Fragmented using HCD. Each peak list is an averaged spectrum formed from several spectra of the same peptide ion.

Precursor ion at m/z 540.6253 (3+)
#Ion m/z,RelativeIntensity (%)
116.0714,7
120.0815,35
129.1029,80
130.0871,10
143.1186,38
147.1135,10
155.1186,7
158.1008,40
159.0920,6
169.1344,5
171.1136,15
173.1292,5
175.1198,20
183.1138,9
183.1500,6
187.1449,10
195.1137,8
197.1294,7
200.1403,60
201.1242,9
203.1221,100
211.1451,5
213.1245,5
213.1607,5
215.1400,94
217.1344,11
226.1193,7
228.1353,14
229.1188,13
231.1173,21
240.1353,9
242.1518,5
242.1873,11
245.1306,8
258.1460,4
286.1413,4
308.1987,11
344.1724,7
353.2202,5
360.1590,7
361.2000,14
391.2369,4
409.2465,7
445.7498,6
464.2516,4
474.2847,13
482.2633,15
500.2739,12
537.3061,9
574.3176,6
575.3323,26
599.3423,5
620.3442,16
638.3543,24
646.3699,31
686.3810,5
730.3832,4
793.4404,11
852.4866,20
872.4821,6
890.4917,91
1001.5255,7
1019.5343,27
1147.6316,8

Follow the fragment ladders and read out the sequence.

Precursor record: m/z 540.6253 | charge 3+ | neutral mass 1618.854 Da.

From the C-terminus, the y series, with water plus one proton (19.018) as its origin:
y1 175.1198: +156.1020 = R
y2 361.2000: +186.0802 = W
y3 474.2847: +113.0847 = L/I
y4 575.3323: +101.0476 = T
y5 646.3699: +71.0376 = A
y6 793.4404: +147.0705 = F
y7 890.4917: +97.0513 = P
y8 1019.5343: +129.0426 = E
y9 1147.6316: +128.0973 = K
Interval from the last y ion to the full peptide (MH+): 472.23 = a gap, not read here

b ions: N-terminus first, starting mass one proton (1.007):
b2 231.1173: +230.1100 = tentatively E + T, or M + V, order unknown
b3 360.1590: +129.0417 = E
b ion 730.3832: +370.2242 = a gap, not read here

Joining the ladders at b 360.1590 and y 1147.6316: 113.08 = L/I

Combined: [230.1100 Da]ELKEPFATLWR. These steps give only the mass of each gap. L stands for leucine or isoleucine, which have the same mass.

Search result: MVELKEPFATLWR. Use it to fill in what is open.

230.1100 = MV (calculated 230.109)
Its calculated mass is 1618.854 Da, and the precursor gives 1618.854.

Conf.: 0.99
Labelled peaks: 120.08 -> F immonium, 159.09 -> W immonium, 175.12 -> y1, 187.14 -> internal-TL-28, 197.13 -> internal-TL-18, 201.12 -> internal-VE-28, 203.12 -> a2, 215.14 -> internal-TL, 217.13 -> internal-PF-28, 229.12 -> internal-VE, 231.12 -> b2, 240.14 -> internal-KE-18, 242.19 -> internal-LK, 245.13 -> internal-PF, 258.15 -> internal-KE, 344.17 -> y2-17, 360.16 -> b3, 361.20 -> y2, 445.75 -> y7(2+), 474.28 -> y3, 500.27 -> internal-ELKE, 574.32 -> y9(2+), 575.33 -> y4, 646.37 -> y5, 686.38 -> y11-18(2+), 730.38 -> b6, 793.44 -> y6, 872.48 -> y7-18, 890.49 -> y7, 1001.53 -> y8-18, 1019.53 -> y8, 1147.63 -> y9